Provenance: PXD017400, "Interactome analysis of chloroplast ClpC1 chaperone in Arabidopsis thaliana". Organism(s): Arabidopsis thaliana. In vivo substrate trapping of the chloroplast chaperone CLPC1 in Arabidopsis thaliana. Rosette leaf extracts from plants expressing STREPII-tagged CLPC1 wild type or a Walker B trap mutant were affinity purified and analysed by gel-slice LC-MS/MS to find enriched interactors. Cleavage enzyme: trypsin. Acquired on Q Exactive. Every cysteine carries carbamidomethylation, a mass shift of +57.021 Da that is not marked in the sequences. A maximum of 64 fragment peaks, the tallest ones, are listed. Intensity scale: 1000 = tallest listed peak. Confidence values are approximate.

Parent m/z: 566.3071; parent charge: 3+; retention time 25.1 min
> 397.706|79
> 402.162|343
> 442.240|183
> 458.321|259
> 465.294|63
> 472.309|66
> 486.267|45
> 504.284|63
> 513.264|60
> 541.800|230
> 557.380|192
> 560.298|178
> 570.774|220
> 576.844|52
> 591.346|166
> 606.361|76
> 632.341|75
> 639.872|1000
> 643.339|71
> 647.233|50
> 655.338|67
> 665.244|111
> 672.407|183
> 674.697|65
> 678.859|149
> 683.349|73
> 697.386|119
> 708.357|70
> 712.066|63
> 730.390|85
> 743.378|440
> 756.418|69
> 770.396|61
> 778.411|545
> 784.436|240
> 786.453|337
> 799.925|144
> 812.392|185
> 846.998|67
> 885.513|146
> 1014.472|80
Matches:
#1 DGRKPEEVNDVLGLR (0.90)
Modifications: none
Formula: C71H121N23O25
Monoisotopic mass: 1695.8904 Da
Assigned peaks: y5 (557.380) | y6 (672.407) | y7 (786.453) | y8 (885.513) | b6 (683.349) | b7 (812.392) | b9++ (513.264) | b10++ (570.774) | parent-H2O+++ (560.298)